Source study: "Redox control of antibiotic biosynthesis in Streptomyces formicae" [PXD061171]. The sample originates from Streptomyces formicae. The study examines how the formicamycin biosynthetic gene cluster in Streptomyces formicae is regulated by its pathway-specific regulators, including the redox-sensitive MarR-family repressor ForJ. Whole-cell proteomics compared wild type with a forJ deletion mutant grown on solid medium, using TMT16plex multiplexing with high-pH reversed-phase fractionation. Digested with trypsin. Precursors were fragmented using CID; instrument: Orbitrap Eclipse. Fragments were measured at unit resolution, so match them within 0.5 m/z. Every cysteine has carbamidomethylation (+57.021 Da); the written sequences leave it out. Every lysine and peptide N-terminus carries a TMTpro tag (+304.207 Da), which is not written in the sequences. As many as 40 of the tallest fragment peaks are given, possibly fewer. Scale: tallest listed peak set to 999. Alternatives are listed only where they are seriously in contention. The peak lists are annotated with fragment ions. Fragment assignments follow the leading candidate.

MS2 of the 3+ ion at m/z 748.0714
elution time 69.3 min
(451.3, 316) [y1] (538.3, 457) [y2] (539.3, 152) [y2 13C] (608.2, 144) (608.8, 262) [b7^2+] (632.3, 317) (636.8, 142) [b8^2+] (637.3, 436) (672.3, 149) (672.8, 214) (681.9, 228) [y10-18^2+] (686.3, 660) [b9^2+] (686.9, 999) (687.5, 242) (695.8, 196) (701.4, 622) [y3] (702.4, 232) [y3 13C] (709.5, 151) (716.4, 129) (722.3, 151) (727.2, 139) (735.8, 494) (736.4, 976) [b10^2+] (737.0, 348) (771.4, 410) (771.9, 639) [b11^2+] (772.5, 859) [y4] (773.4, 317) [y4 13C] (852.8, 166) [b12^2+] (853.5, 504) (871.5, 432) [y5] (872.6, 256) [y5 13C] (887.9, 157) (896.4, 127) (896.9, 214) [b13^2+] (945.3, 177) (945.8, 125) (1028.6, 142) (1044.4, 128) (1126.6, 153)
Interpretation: ELEWSHEGVVAYSK
Estimated confidence: 0.99
Also possible: nothing close
Modified residues: only the fixed ones | Calculated mass: 2241.1927 Da | Intensity explained: 53% | Bond coverage: 7 of 13 | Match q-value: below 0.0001 | Source protein: Cytochrome bc1 complex Rieske iron-sulfur subunit (KY5_2134c, A0A291Q6B9) | Measured neutral mass: 2241.192 Da | Residues the ladder does not order: E1-E7